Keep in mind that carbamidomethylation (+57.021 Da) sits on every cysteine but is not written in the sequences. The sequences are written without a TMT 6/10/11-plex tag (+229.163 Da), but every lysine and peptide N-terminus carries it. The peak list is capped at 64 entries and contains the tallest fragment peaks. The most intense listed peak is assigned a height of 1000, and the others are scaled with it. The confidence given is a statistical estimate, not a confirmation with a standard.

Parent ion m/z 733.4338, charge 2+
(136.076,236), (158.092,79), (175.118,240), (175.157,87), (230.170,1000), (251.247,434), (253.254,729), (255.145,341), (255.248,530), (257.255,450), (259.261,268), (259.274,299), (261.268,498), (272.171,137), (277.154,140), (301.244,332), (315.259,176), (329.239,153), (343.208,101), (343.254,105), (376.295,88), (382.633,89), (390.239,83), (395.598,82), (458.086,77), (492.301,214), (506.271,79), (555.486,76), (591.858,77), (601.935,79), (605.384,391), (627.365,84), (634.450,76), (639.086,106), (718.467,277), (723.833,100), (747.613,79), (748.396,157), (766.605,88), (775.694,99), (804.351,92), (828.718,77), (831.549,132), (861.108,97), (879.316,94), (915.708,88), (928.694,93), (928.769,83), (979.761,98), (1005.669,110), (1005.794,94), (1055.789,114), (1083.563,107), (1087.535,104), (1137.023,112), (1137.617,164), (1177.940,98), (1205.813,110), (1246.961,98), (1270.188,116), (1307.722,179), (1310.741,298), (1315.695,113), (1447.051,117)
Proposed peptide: VYLILEYAPR (confidence 0.99)
Modifications: only the fixed ones; Formula: C68[13C]4H113N14[15N]O17; Precursor mass error: -0.9 ppm; Intensity explained: 36%; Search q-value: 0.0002; Species: Mytilus galloprovincialis; Observed mass: 1464.853 Da; Residues whose order the peaks leave open: none
Annotated peaks:
whole tag	230.170
b3	605.384
y2-NH3	255.145
a1	301.244
b4	718.467
y1	175.118
immonium Y	136.076
b2	492.301
y9	1137.617
y6	748.396
b1	329.239
y2	272.171
b5	831.549
y3	343.208
internal YLI	390.239
y1-NH3	158.092
y4	506.271

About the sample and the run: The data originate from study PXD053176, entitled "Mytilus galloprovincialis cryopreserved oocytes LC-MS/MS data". Source organism: Mytilus galloprovincialis. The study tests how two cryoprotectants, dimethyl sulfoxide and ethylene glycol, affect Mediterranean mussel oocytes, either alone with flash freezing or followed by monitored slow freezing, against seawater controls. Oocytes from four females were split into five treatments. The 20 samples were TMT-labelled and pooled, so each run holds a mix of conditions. The sample: material: oocytes; multiplexed conditions: seawater control, DMSO 1.5 M, ethylene glycol 1.5 M, each cryoprotectant with flash freezing or monitored slow freezing; fraction: 7. Proteins were digested with trypsin. MS instrument: LTQ Orbitrap Elite.